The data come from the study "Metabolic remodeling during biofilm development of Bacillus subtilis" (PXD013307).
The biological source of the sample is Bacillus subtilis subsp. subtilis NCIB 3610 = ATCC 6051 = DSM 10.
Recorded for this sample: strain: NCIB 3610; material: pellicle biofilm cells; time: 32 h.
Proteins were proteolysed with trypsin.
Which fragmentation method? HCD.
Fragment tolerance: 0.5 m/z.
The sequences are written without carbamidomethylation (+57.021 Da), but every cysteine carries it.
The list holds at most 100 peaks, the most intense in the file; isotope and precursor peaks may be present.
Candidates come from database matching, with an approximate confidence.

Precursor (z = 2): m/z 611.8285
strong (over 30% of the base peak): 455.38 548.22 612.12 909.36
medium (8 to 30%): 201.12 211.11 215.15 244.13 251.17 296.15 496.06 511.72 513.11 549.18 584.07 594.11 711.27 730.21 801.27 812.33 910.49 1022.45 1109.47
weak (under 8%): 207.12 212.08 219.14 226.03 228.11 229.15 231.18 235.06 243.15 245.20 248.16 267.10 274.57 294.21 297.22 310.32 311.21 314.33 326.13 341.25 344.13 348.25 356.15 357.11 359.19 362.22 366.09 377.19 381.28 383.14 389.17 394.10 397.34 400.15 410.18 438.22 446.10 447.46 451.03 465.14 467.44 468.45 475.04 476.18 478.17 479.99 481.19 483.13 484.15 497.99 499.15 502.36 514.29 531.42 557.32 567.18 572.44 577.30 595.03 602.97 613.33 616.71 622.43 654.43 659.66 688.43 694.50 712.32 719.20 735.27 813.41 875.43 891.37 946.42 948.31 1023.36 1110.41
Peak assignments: 548.22 is y4, 711.27 is y5, 812.33 is y6, 909.36 is y7, 455.38 is y7++, 1022.45 is y8, 511.72 is y8++, 1109.47 is y9, 201.12 is b2, 296.15 is b3-H2O, 549.18 is y4 M+1, 712.32 is y5 M+1, 813.41 is y6 M+1, 910.49 is y7 M+1, 1023.36 is y8 M+1, 1110.41 is y9 M+1
Leading candidate: ISLPTYPFER [99%]
Mods: none
Calculated mass: 1221.6394 Da
Error: +2.5 ppm
Explained intensity: 39%
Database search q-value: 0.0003
Protein's organism: Bacillus subtilis
Precursor neutral mass: 1221.642 Da